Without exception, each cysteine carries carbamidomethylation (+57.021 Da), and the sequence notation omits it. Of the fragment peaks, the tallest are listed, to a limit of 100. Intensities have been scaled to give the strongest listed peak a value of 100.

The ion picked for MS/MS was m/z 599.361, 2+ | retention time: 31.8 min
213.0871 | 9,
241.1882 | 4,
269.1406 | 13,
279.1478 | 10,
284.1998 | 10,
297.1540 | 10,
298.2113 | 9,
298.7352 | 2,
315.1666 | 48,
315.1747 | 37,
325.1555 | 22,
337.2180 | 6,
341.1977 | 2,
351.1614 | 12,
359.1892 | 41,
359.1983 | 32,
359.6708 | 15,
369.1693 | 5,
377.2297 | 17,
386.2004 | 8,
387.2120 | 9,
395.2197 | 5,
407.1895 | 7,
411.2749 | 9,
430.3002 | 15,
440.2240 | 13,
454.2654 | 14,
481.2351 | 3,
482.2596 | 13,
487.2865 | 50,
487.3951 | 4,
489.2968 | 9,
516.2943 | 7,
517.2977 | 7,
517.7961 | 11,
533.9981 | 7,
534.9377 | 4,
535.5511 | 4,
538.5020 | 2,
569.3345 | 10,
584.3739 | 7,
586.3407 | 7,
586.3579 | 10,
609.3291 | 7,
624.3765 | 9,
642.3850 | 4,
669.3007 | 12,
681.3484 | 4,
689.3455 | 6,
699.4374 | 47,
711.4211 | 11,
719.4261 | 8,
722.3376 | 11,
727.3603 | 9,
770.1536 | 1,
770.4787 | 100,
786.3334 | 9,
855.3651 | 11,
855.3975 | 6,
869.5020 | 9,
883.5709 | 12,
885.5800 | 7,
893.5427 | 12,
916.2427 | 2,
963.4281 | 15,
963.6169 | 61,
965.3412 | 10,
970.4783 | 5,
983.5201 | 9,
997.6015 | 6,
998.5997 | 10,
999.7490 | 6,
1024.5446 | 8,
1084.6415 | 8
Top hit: LSNLALVKPDK (high, 99%)
Modified residues: none
Formula: C54H96N14O16
Calculated mass: 1196.7129 Da
Bond coverage: 8 of 10
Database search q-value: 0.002
Stretches of unproven order: P9-K11
Fragment annotation:
| m/z | ion |
|---|---|
| 213.0871 | int(PD) |
| 284.1998 | int(ALV) |
| 297.1540 | b3-H2O+ |
| 298.2113 | int(LAL) |
| 315.1666 | b3+ |
| 359.1892 | y3+ |
| 377.2297 | y7-NH3++ |
| 482.2596 | b5-NH3+ |
| 487.2865 | y4+ |
| 517.2977 | b10-H2O++ |
| 517.7961 | b10-NH3++ |
| 569.3345 | y5-NH3+ |
| 586.3579 | y5+ |
| 699.4374 | y6+ |
| 770.4787 | y7+ |
| 883.5709 | y8+ |
| 997.6015 | y9+ |
| 1084.6415 | y10+ |

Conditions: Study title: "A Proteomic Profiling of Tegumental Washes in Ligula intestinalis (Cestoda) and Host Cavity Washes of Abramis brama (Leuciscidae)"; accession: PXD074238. Experimental condition: extract: PBS wash with protease inhibitors. Peptides were produced with trypsin as the protease. The mass spectrometer used for acquisition was timsTOF Pro.